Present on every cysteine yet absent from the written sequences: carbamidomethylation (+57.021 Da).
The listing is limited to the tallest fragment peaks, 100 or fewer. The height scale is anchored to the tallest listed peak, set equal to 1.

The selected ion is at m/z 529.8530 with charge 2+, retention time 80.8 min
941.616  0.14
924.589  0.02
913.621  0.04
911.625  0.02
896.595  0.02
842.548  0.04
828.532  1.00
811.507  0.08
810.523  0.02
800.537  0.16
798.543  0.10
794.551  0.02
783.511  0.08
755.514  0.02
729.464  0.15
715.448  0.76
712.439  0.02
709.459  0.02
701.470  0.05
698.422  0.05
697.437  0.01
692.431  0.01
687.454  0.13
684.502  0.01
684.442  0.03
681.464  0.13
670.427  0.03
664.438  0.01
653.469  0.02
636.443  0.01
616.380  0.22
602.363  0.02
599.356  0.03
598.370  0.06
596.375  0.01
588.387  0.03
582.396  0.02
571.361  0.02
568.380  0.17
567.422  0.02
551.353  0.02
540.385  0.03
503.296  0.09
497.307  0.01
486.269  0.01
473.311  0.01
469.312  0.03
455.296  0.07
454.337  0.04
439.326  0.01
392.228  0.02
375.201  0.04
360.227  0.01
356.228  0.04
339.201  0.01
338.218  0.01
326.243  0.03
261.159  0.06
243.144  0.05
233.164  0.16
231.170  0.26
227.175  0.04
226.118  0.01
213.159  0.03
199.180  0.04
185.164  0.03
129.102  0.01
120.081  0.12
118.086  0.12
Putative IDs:
1. FLNKLVILV | near certain, 99%
Formula: C53H91N11O11
Matched intensity: 79%
Bond coverage: 8 of 8
Source protein: Phosphatidylinositol 3,4,5-trisphosphate 5-phosphatase 1 (INPP5D, Q92835)
Position in protein: 353-361
Observed mass: 1057.691 Da
Ion assignments:
118.086: y1
120.081: immonium F
199.180: int(IL-28)
213.159: y2-18
227.175: int(IL)
231.170: y2
233.164: a2
243.144: b4-18^2+
261.159: b2
326.243: y3-18
356.228: int(LNK)
375.201: b3
439.326: int(LVIL)
454.337: int(KLVI)
455.296: int(NKLV)
469.312: int(LNKL)
486.269: b4-17
503.296: b4
588.387: a5
598.370: b5-18
599.356: b5-17
616.380: b5
684.502: y6
687.454: a6
697.437: b6-18
698.422: b6-17
715.448: b6
798.543: y7
800.537: a7
810.523: b7-18
811.507: b7-17
828.532: b7
911.625: y8
913.621: a8
924.589: b8-17
941.616: b8

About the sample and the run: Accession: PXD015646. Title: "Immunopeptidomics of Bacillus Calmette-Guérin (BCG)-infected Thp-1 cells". Experimental condition: organism: Homo sapiens infected with Mycobacterium bovis BCG; strain: THP-1; material: macrophage-like cells (PMA-differentiated); treatment: infection with BCG-GFP; extract: HLA class I-bound peptides (W6/32 immunoprecipitation); fraction: pooled even HPLC fractions. Keep in mind that nobody digested this sample with a protease before measuring it. Source instrument: Orbitrap Fusion Lumos.